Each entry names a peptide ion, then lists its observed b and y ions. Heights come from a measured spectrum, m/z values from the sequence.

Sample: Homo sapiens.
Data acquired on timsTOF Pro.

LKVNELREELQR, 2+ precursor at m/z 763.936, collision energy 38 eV
#1 416.262:100 <y_3>
#2 341.255:81 <b_3>
#3 545.304:71 <y_4>
#4 982.568:68 <b_8>
#5 1111.611:54 <b_9>
#6 584.340:51 <b_5>
#7 1352.753:38 <b_11>
#8 674.347:35 <y_5>

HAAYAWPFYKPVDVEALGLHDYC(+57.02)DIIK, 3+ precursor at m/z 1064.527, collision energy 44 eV
#1 700.320:100 <b_6>
#2 514.241:93 <b_5>
#3 488.308:89 <y_4>
#4 978.990:84 <y_17^2+>
#5 1065.046:81 <b_19^2+>
#6 1008.504:77 <b_18^2+>
#7 617.300:71 <y_10^2+>
#8 532.247:69 <y_8^2+>
#9 823.416:67 <y_14^2+>
#10 260.197:66 <y_2>
#11 709.361:66 <y_12^2+>
#12 1107.505:59 <b_9>
#13 979.994:58 <b_17^2+>
#14 944.441:57 <b_8>
#15 648.339:53 <y_5>
#16 1176.572:53 <y_9>
#17 1246.630:53 <y_21^2+>
#18 373.281:51 <y_3>
#19 1063.488:51 <y_8>
#20 399.190:50 <b_7^2+>
#21 588.790:49 <y_9^2+>
#22 797.373:47 <b_7>
#23 1375.188:44 <y_23^2+>
#24 1492.239:44 <y_25^2+>
#25 1133.576:40 <b_20^2+>
#26 811.402:35 <y_6>
#27 443.204:31 <b_4>
#28 1198.104:31 <y_20^2+>
#29 1043.038:28 <y_18^2+>
#30 1339.670:28 <y_22^2+>
#31 1456.720:28 <y_24^2+>
#32 1346.677:27 <y_11>
#33 923.452:26 <b_16^2+>
#34 280.140:24 <b_3>
#35 1233.593:24 <y_10>
#36 1417.714:10 <y_12>

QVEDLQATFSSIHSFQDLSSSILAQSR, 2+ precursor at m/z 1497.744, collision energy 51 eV
#1 713.346:100 <b_6>
#2 948.511:96 <y_9>
#3 574.331:85 <y_5>
#4 585.288:56 <b_5>
#5 1061.595:56 <y_10>
#6 784.384:46 <b_7>
#7 461.247:23 <y_4>
#8 774.447:23 <y_7>

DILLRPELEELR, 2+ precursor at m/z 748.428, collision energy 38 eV
#1 288.203:100 <y_2>
#2 885.468:66 <y_7>
#3 611.388:47 <b_5>
#4 659.372:46 <y_5>
#5 342.202:32 <b_3>
#6 1208.652:28 <b_10>
#7 837.483:24 <b_7>
#8 417.246:20 <y_3>
#9 546.288:18 <y_4>
#10 229.118:17 <b_2>
#11 1154.653:16 <y_9>
#12 455.286:15 <b_4>
#13 1321.736:15 <b_11>
#14 1041.569:10 <y_8>
#15 950.567:9 <b_8>
#16 1079.609:9 <b_9>
#17 788.415:4 <y_6>

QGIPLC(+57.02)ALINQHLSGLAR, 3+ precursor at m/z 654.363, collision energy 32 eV
#1 831.959:100 <y_15^2+>
#2 554.815:88 <y_10^2+>
#3 753.437:79 <y_7>
#4 503.294:79 <y_5>
#5 726.891:74 <y_13^2+>
#6 299.171:60 <b_3>
#7 616.378:58 <y_6>
#8 246.156:54 <y_2>
#9 881.495:51 <y_8>
#10 646.875:50 <y_12^2+>
#11 1108.622:48 <y_10>
#12 783.433:47 <y_14^2+>
#13 377.222:45 <y_7^2+>
#14 359.240:35 <y_3>
#15 416.262:31 <y_4>
#16 995.538:28 <y_9>
#17 1452.774:27 <y_13>
#18 853.460:23 <b_8>
#19 611.357:21 <y_11^2+>
#20 396.224:10 <b_4>

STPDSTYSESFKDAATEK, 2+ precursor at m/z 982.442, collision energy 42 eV
#1 519.277:100 <y_5>
#2 634.304:88 <y_6>
#3 762.399:51 <y_7>
#4 909.468:45 <y_8>
#5 377.203:27 <y_3>
#6 1125.542:22 <y_10>

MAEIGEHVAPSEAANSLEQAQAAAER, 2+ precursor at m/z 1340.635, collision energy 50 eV
#1 445.212:100 <b_4>
#2 375.199:70 <y_3>
#3 768.334:63 <b_7>
#4 304.162:53 <y_2>
#5 973.470:48 <y_9>
#6 938.440:30 <b_9>
#7 867.403:29 <b_8>
#8 716.369:27 <y_7>
#9 446.236:18 <y_4>
#10 1086.554:14 <y_10>
#11 1173.586:14 <y_11>

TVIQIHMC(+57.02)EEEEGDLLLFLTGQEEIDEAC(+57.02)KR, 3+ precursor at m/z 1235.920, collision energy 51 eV
#1 836.353:100 <b_14^2+>
#2 442.266:79 <b_4>
#3 774.870:33 <y_13^2+>
#4 891.435:33 <y_7>
#5 663.324:12 <y_5>
#6 692.409:12 <b_6>

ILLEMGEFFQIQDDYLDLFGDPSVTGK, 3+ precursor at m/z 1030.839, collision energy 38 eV
#1 760.384:100 <y_8>
#2 588.335:96 <y_6>
#3 454.230:88 <y_9^2+>
#4 600.343:75 <b_5>
#5 1080.543:73 <b_9>
#6 1020.536:72 <y_10>
#7 885.415:69 <y_16^2+>
#8 510.772:66 <y_10^2+>
#9 703.362:66 <y_7>
#10 1135.563:64 <y_11>
#11 404.250:62 <y_4>
#12 469.302:54 <b_4>
#13 1005.986:48 <y_18^2+>
#14 1079.521:48 <y_19^2+>
#15 491.282:47 <y_5>
#16 907.452:45 <y_9>
#17 933.475:38 <b_8>
#18 1248.647:31 <y_12>
#19 1432.670:29 <y_25^2+>
#20 706.359:26 <y_13^2+>
#21 786.407:25 <b_7>
#22 657.364:13 <b_6>
#23 941.957:13 <y_17^2+>
#24 305.182:12 <y_3>
#25 1321.686:12 <b_11>

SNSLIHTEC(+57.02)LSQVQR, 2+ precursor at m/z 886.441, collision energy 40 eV
#1 652.341:100 <b_6>
#2 402.198:78 <b_4>
#3 1019.494:66 <y_8>
#4 1120.542:44 <y_9>
#5 289.114:38 <b_3>
#6 753.389:37 <b_7>
#7 1257.600:19 <y_10>

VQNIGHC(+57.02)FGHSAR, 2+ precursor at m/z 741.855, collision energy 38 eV
#1 527.268:100 <y_5>
#2 342.177:89 <b_3>
#3 1028.448:71 <y_9>
#4 809.372:57 <b_7>
#5 1255.575:57 <y_11>
#6 455.261:53 <b_4>
#7 1141.532:53 <y_10>
#8 333.188:46 <y_3>
#9 470.247:46 <y_4>
#10 834.368:44 <y_7>
#11 228.134:37 <b_2>
#12 971.426:35 <y_8>
#13 674.337:31 <y_6>
#14 649.342:12 <b_6>

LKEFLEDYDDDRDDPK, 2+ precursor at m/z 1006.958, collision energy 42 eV
#1 244.166:100 <y_2>
#2 1038.514:94 <b_8>
#3 875.451:88 <b_7>
#4 474.219:72 <y_4>
#5 630.321:70 <y_5>
#6 745.348:67 <y_6>
#7 371.229:66 <b_3>
#8 631.381:55 <b_5>
#9 760.424:52 <b_6>
#10 1382.534:34 <y_11>
#11 1642.687:19 <y_13>
#12 860.374:17 <y_7>

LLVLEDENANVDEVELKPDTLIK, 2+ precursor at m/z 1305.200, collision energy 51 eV
#1 812.440:100 <b_7>
#2 683.397:98 <b_6>
#3 474.329:92 <y_4>
#4 1325.658:73 <b_12>
#5 1210.631:60 <b_11>
#6 997.520:58 <b_9>
#7 814.503:48 <y_7>
#8 439.328:46 <b_4>
#9 589.356:42 <y_5>
#10 686.408:42 <y_6>
#11 927.587:21 <y_8>
#12 1056.630:21 <y_9>